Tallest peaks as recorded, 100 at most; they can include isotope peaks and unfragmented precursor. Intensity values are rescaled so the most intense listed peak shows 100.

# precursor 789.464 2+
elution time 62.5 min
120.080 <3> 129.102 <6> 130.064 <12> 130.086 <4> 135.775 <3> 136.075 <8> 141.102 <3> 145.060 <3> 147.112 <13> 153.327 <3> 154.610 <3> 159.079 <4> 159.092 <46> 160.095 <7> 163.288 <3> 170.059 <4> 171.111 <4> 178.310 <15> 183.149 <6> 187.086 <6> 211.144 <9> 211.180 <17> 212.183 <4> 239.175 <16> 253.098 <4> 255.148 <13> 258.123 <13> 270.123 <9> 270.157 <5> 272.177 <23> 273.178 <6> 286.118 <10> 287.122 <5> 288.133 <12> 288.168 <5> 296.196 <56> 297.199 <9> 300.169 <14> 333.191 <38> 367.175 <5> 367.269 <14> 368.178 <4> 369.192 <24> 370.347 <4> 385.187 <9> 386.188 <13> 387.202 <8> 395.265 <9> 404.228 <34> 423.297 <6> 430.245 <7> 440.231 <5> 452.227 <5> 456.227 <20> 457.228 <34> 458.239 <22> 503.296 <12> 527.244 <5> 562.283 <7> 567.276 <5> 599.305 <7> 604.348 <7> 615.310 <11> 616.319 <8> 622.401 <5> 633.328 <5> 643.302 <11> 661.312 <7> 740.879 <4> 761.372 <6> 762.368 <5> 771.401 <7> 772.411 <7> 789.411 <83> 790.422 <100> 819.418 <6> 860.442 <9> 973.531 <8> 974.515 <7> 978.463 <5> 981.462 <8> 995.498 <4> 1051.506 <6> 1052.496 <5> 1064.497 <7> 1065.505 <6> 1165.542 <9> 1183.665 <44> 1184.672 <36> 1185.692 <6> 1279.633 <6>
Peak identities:
147.11,y1
562.28,y5
761.37,y7
860.44,y8
973.53,y9
1183.67,y11
239.18,b2
296.20,b3
395.27,b4
129.10,y1-18
130.09,y1-17
615.31,y6-18
211.18,a2
367.27,a4
423.30,internal-VPII
212.18,a2 M+1
297.20,b3 M+1
616.32,y6-18 M+1
762.37,y7 M+1
1184.67,y11 M+1
Rank 1: [+26.0157]-VLGVPIIVQASQAEK (confidence 90%)
Calculated monoisotopic mass: 1576.9188 Da
Explained intensity: 26%
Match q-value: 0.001
Protein: RNA-binding protein 39 (Rbm39, Q8VH51)
Position in protein: 218-232
Precursor neutral mass: 1576.913 Da

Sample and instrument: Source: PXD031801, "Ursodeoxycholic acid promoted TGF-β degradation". Material from Mus musculus was analysed. Sample details: strain: HEK293T; material: immunoprecipitate from cells. Digestion protease: trypsin. Precursors were fragmented using HCD; instrument: Orbitrap Fusion Lumos.